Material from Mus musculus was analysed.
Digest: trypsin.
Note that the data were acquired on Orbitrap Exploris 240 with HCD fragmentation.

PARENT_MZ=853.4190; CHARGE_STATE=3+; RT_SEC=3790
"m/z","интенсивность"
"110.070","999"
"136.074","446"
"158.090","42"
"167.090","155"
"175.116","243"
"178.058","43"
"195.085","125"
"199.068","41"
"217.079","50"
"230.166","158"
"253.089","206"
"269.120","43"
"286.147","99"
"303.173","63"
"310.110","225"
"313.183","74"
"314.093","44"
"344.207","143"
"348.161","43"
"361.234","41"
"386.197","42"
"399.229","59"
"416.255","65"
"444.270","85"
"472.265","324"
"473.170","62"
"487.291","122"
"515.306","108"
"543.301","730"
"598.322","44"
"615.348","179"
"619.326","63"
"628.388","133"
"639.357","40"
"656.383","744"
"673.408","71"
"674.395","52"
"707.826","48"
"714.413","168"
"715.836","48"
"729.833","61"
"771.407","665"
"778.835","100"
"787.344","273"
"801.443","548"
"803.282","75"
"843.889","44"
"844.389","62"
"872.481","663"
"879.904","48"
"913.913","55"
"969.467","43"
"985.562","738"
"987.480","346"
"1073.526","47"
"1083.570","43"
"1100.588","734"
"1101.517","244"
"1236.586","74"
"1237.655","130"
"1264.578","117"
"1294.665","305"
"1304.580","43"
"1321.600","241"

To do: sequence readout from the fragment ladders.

Precursor m/z = 853.4190, charge = 3+, neutral mass = 2557.235 Da.

Take water plus a proton (19.018) as the start and read the y series from the C-terminus:
y1 175.116: +156.098 = R
y2 303.173: +128.057 = Q
y3 416.255: +113.082 = L/I
y4 487.291: +71.036 = A
y5 615.348: +128.057 = Q
y6 714.413: +99.065 = V
y7 801.443: +87.030 = S
y8 872.481: +71.038 = A
y9 985.562: +113.081 = L/I
y10 1100.588: +115.026 = D
y11 1237.655: +137.067 = H
y12 1294.665: +57.010 = G
Gap between the last y ion and the whole peptide (MH+): 1263.58 = a gap (residues unknown)

b ladder from the N-terminus, baseline proton = 1.007:
b1 344.207: +343.200 = N with the terminal +229.16
b2 472.265: +128.058 = Q
b3 543.301: +71.036 = A
b4 656.383: +113.082 = L/I
b5 771.407: +115.024 = a gap consistent with D
b7 987.480: +216.073 = a mass that would fit D + T, or E + S
b8 1101.517: +114.037 = N
b9 1264.578: +163.061 = Y
b10 1321.600: +57.022 = G

Putting the steps together: [TMT6plex]-NQAL<115.024><216.073>NYGHDLASVQALQR. This is not a full sequence. Any L could be I.

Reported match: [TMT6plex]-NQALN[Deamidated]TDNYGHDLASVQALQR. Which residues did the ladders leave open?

115.024: N[Deamidated], 115.027 by calculation
216.073: TD, 216.075 by calculation
Peptide mass: 2557.272 Da (calculated).

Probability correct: 99%
Fragment matches:
  110.07 H immonium
  136.07 Y immonium
  158.09 y1-NH3
  167.09 int. GH-CO
  175.12 y1
  195.09 int. GH
  199.07 int. N[Deamidated]T-H2O
  217.08 int. N[Deamidated]T
  230.17 cleaved tag
  253.09 int. HD
  286.15 y2-NH3
  303.17 y2
  310.11 int. GHD
  313.18 int. QAL
  344.21 b1
  386.20 int. ASVQ
  399.23 y3-NH3
  416.26 y3
  444.27 a2
  472.27 b2
  473.17 int. YGHD
  487.29 y4
  515.31 a3
  543.30 b3
  598.32 y5-NH3
  615.35 y5
  619.33 y11++
  628.39 a4
  639.36 b4-NH3
  656.38 b4
  714.41 y6
  729.83 b11++
  771.41 b5
  778.84 b12-NH3++
  787.34 b12++
  801.44 y7
  843.89 b13++
  844.39 b13++ M+1
  872.48 y8
  913.91 b15-H2O++
  969.47 b7-H2O
  985.56 y9
  987.48 b7
  1073.53 a8
  1083.57 y10-NH3
  1100.59 y10
  1101.52 b8
  1236.59 a9
  1237.66 y11
  1264.58 b9
  1294.67 y12
  1304.58 b10-NH3
  1321.60 b10